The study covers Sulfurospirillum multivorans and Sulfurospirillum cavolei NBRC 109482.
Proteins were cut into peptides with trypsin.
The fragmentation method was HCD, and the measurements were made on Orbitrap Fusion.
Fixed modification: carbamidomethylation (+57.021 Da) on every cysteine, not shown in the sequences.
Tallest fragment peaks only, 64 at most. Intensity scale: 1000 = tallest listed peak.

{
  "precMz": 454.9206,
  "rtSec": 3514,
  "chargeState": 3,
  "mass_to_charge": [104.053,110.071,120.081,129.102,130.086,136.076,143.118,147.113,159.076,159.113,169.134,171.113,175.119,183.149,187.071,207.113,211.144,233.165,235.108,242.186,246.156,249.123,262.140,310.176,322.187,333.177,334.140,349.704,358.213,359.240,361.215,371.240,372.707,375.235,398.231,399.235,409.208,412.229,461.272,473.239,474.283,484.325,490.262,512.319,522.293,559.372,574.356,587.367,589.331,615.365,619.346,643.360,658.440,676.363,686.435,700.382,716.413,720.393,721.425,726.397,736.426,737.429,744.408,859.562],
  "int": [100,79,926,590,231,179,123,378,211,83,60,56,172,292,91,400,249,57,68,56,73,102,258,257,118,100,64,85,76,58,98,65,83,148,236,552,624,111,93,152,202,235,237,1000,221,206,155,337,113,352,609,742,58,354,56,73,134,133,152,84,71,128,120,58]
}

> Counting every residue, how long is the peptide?
The peptide has 11 residues.

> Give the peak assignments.
y1 = 147.113 | y2 = 262.140 | y3 = 409.208 | y4 = 522.293 | y5 = 619.346 | y5^2+ = 310.176 | y6 = 720.393 | b3 = 399.235 | b4 = 512.319 | b5 = 643.360 | b5^2+ = 322.187 | b6 = 744.408 | b6^2+ = 372.707 | y1-H2O = 129.102 | y1-NH3 = 130.086 | b6-H2O = 726.397 | b7-H2O^2+ = 412.229 | a3 = 371.240 | a4 = 484.325 | a5 = 615.365 | a6 = 716.413 | PI-CO internal = 183.149 | PI internal = 211.144 | PIF internal = 358.213 | PIFD internal = 473.239 | immonium M = 104.053 | immonium F = 120.081

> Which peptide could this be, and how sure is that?
1) RLELMTPIFDK [almost certain]

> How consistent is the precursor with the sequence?
The calculated m/z equals 454.9198; accordingly, the error equals +1.7 ppm.